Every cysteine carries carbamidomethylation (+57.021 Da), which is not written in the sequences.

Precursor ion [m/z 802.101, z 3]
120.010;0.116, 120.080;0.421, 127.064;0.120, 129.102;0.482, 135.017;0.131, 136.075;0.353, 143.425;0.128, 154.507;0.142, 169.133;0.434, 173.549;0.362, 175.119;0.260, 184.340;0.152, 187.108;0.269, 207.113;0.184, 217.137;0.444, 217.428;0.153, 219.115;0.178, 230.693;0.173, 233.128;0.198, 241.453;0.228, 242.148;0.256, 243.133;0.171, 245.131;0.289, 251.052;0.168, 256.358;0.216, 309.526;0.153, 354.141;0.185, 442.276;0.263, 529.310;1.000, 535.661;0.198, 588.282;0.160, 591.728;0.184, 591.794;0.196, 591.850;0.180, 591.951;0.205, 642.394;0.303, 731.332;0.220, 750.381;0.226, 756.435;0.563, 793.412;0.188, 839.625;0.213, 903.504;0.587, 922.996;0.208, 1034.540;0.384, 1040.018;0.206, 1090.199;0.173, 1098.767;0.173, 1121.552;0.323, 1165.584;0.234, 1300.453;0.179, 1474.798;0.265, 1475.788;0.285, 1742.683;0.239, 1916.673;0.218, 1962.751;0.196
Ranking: {"IMNTQLTKPVLMMFNISGPIR": 0.99}
Elemental formula: C107H182N28O28S3; Calculated monoisotopic mass: 2403.2841 Da; Share of listed intensity explained: 37%; Backbone bonds with an ion: 11 of 20; Precursor neutral mass: 2403.281 Da; Stretches of unproven order: I1-M2, N3-Q5, L6-K8, P9-L11, G18-I20
Fragment annotation:
y1+: 175.12
y4+: 442.28
y5+: 529.31
y6+: 642.39
y7+: 756.44
y8+: 903.50
y9+: 1034.54
y10+: 1165.58
y13+: 1474.80
b2+: 245.13
b5+: 588.28
a2+: 217.14
immonium F: 120.08

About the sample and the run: Digested with trypsin. MS/MS acquired on Orbitrap Fusion.